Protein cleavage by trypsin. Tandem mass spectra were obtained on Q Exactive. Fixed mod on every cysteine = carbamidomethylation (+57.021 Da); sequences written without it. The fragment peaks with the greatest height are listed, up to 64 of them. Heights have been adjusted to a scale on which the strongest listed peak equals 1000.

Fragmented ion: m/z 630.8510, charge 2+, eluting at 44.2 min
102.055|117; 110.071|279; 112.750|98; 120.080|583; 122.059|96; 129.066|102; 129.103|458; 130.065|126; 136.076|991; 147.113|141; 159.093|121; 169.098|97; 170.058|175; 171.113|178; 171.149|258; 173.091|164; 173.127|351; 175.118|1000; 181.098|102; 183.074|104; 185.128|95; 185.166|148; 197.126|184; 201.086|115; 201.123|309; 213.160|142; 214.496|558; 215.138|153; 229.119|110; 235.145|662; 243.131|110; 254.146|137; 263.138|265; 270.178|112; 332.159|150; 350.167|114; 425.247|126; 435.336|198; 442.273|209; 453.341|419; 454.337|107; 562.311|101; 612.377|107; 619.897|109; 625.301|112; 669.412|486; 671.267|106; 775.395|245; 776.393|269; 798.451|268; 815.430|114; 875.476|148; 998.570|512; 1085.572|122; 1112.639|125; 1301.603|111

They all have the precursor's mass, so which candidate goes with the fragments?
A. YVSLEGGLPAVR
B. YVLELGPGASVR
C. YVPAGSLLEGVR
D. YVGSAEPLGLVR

Candidate A, YVSLEGGLPAVR. b and y ions that find a matching peak: 8 for A, 3 for B, 3 for C and 3 for D.

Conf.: 99%
Peak assignments: {"y1": 175.118, "imm. Y": 136.076, "a2": 235.145, "y10": 998.570, "y7": 669.412, "y8": 798.451, "b2": 263.138, "y4": 442.273, "b3-H2O": 332.159, "y4-NH3": 425.247, "imm. E": 102.055, "b3": 350.167, "y6": 612.377}